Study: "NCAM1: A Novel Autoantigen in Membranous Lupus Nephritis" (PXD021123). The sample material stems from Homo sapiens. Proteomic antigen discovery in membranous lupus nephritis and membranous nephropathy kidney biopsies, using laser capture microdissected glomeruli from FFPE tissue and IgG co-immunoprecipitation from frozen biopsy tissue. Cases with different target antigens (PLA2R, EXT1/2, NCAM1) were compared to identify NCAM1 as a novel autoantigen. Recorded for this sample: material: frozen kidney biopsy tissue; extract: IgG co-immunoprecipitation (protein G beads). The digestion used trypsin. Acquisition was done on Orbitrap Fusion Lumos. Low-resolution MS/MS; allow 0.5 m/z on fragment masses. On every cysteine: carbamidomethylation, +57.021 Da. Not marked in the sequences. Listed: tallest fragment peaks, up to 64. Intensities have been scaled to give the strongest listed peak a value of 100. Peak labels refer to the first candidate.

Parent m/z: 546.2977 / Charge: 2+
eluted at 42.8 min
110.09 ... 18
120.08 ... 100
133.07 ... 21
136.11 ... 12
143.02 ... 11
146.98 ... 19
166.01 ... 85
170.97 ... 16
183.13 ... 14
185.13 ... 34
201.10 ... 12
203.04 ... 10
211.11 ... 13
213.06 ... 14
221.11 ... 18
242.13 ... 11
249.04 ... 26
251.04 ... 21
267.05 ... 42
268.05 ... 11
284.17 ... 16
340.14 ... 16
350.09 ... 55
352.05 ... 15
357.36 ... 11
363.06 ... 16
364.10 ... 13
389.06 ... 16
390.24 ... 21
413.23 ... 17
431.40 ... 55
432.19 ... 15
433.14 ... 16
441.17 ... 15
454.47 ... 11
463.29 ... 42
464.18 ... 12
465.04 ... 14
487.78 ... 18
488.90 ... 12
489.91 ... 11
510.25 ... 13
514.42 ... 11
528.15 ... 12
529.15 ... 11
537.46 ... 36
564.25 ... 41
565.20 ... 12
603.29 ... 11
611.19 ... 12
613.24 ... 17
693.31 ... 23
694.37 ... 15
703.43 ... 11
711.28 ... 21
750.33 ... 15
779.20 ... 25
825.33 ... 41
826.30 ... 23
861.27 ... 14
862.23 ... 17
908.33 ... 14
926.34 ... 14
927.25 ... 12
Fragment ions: 166.01 y1, 267.05 y2, 528.15 y4, 213.06 b2, 350.09 b3, 463.29 b4, 564.25 b5, 711.28 b6, 825.33 b7, 926.34 b8, 249.04 y2-H2O, 363.06 y3-H2O, 611.19 y5-H2O, 693.31 b6-H2O, 908.33 b8-H2O, 185.13 a2, 537.46 prec-H2O++, 110.09 immonium H, 120.08 immonium F, 464.18 b4 13C, 565.20 b5 13C, 826.30 b7 13C
Top candidate: VIHLTFNTF
ID confidence: very high
Elemental formula: C53H78N12O13 | Mass error: -0.3 ppm | Protein's organism: Homo sapiens | Precursor neutral mass: 1090.581 Da | Specificity: one end was not made by the enzyme